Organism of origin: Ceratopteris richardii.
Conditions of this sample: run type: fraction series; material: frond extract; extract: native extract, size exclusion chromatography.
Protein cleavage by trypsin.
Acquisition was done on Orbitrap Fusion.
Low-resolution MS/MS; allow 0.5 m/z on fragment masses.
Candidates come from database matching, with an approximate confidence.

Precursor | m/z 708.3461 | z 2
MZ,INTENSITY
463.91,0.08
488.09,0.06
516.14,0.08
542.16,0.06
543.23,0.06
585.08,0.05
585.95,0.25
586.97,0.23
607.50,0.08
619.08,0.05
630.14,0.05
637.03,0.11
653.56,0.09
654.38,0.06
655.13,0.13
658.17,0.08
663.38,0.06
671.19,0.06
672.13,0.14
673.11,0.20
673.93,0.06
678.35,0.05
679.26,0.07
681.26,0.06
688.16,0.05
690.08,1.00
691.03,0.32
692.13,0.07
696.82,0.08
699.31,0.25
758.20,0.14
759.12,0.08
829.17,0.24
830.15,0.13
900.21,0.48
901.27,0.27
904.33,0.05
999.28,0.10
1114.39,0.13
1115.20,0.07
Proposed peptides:
1. IGMDVAASEFFTK 99%
Mods: none; Elemental formula: C64H98N14O20S; Monoisotopic mass: 1414.6803 Da; Mass error: -1.8 ppm; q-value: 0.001; Organism: Ceratopteris richardii; Residues the ladder does not order: I1-M3, F10-K13
Peak annotations:
y8	900.21
y8+i	901.27
precursor-H2O^2	699.31
y7	829.17
y6	758.20
y10	1114.39
y7+i	830.15
y9	999.28
y6+i	759.12
b7	658.17
b5	516.14
y10+i	1115.20
y4	542.16
y5	671.19
a5	488.09
a7	630.14